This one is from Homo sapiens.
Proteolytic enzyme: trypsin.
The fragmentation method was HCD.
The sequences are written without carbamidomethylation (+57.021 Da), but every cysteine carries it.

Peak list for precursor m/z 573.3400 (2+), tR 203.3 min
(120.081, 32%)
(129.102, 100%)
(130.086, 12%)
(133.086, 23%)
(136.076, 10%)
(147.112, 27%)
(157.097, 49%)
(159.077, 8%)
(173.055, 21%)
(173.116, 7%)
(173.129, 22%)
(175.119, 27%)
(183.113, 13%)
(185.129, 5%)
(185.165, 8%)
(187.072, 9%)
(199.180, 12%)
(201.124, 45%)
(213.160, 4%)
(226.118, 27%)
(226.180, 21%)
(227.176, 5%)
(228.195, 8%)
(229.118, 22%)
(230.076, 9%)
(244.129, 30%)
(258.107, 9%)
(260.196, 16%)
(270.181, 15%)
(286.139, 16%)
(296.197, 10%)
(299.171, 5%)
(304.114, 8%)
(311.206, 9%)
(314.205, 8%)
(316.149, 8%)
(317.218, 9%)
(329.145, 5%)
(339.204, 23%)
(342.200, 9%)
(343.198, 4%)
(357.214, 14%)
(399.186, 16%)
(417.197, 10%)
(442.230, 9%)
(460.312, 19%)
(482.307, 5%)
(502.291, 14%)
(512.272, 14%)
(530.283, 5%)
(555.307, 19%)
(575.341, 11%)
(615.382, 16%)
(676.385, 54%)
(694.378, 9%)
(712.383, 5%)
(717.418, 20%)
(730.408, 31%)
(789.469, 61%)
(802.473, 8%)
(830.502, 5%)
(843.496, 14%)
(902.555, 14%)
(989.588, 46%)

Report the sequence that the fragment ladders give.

Since the precursor at m/z 573.3400 has charge 2+, its neutral mass is 1144.665 Da.

y ions, from the C-terminus, starting at water plus a proton (19.018):
y1 147.112: +128.094 = K
y2 260.196: +113.084 = L/I
y4 460.312: +200.116 = possibly L/I + S, or T + V (order not shown)
y5 575.341: +115.029 = D
y6 676.385: +101.044 = T
y7 789.469: +113.084 = L/I
y8 902.555: +113.086 = L/I
y9 989.588: +87.033 = S
Last y ion to MH+: 156.08 = possibly R, or G + V (order not shown)

Here is the b series, read from the N-terminus and starting from a proton (1.007):
b 157.097: +156.090 = possibly R, or G + V (order not shown)
b 244.129: +87.032 = S
b 357.214: +113.085 = L/I

The steps fix <gap 156.090>SLLTD<gap 200.116>LK, where a mass stands for residues that they leave open. L stands for leucine or isoleucine, which have the same mass.

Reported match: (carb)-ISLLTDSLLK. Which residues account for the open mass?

The gap of 156.090 is (carb)-I, calculated 156.090.
The gap of 200.116 is SL, calculated 200.116.
Total: 1144.670 Da calculated, 1144.665 Da from the precursor.

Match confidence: 99%
Annotation:
129.102: a1+
789.469: y7+
676.385: y6+
157.097: b1+
989.588: y9+
201.124: int(SL)
244.129: b2+
147.112: y1+
226.118: b2-H2O+
339.204: b3-H2O+
173.129: int(SL-CO)
460.312: y4+
260.196: y2+
902.555: y8+
357.214: b3+
183.113: int(SL-H2O)
130.086: y1-NH3+
199.180: int(LL-CO)
575.341: y5+
417.197: int(LTDS)
296.197: int(SLL-H2O)
304.114: int(TDS)
314.205: int(SLL)
316.149: int(DSL)
227.176: int(LL)